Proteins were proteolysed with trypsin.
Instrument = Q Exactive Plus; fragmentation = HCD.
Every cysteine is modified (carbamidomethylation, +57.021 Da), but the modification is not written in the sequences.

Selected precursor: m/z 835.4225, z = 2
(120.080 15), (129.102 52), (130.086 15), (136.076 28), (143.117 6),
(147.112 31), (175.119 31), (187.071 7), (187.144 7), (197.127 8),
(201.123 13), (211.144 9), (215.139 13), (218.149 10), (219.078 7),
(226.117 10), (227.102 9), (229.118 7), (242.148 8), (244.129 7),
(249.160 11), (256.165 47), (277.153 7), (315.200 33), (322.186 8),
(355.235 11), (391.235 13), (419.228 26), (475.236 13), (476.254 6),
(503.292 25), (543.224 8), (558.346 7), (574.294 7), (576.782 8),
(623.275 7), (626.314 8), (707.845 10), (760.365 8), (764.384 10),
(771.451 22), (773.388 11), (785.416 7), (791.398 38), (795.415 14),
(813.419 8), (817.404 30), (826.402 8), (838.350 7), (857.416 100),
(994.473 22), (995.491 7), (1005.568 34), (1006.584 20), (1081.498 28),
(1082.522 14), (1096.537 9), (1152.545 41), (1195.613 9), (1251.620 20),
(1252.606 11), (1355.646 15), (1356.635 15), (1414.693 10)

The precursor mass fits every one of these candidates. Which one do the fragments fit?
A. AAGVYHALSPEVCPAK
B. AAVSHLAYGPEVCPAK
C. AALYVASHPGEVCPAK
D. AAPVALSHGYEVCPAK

Answer: C
Match counts for b and y ions: 9 for A, 12 for B, 22 for C and 9 for D.

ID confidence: 99%
Fragment matches: y1-H2O at 129.102 | y1-NH3 at 130.086 | imm Y at 136.076 | y1 at 147.112 | int. GE at 187.071 | y2-NH3 at 201.123 | y2 at 218.149 | int. EV at 229.118 | int. LY-CO at 249.160 | b3 at 256.165 | int. LY at 277.153 | y3 at 315.200 | a4 at 391.235 | b4 at 419.228 | y4 at 475.236 | int. PGEVC at 543.224 | y5 at 574.294 | y11++ at 576.782 | y12++ at 626.314 | y13++ at 707.845 | y7 at 760.365 | y14++ at 764.384 | y15-NH3++ at 791.398 | b8-H2O at 795.415 | b8 at 813.419 | prec-H2O++ at 826.402 | y8 at 857.416 | y9 at 994.473 | y10 at 1081.498 | b11 at 1096.537 | y11 at 1152.545 | b12 at 1195.613 | y12 at 1251.620 | b13 at 1355.646 | y13 at 1414.693